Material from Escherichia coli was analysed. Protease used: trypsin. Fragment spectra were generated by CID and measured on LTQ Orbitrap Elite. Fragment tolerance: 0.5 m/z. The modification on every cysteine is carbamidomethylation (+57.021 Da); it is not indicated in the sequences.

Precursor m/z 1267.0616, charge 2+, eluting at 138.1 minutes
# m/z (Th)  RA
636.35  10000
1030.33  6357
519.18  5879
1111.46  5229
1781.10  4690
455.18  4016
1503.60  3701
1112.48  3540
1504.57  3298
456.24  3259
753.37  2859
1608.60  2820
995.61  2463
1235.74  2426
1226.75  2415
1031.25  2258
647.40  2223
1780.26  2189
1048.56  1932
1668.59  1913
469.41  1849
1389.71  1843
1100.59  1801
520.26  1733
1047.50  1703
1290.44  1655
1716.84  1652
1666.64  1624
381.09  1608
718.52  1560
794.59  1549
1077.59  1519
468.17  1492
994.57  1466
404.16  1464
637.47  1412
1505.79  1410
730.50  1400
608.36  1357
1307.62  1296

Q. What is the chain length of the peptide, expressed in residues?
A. The peptide has 21 residues.

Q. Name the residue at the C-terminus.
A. Lysine (K).

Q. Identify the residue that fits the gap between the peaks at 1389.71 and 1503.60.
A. The residue mass of asparagine (N) is 114.04, which matches the gap of 113.89.

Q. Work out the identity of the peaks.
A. 519.18 -> y5 | 647.40 -> y6 +K | 794.59 -> y7 +F | 1111.46 -> y9 +WM | 1226.75 -> y10 +D | 1389.71 -> y11 +Y | 1503.60 -> y12 +N | 1666.64 -> y13 +Y | 1781.10 -> y14 +N | 381.09 -> b4 | 468.17 -> b5 +S | 753.37 -> b7 +WV | 1030.33 -> b9 +NY | 1307.62 -> b11 +NY | 1608.60 -> b13 +DW | 404.16 -> y4-H2O | 636.35 -> b6-H2O | 1290.44 -> b11-NH3 | 520.26 -> y5 13C | 637.47 -> b6-H2O 13C | 1031.25 -> b9 13C | 1112.48 -> y9 13C | 1504.57 -> y12 13C

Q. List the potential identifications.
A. (pyro)-QPDGSWVNYNYDWMFKPGAM(ox)K (very strong, 98%)

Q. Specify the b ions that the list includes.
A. b4, b5, b7, b9, b11 and b13.

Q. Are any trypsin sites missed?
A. The peptide contains none.

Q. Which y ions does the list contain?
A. y5, y6, y7, y9, y10, y11, y12, y13 and y14.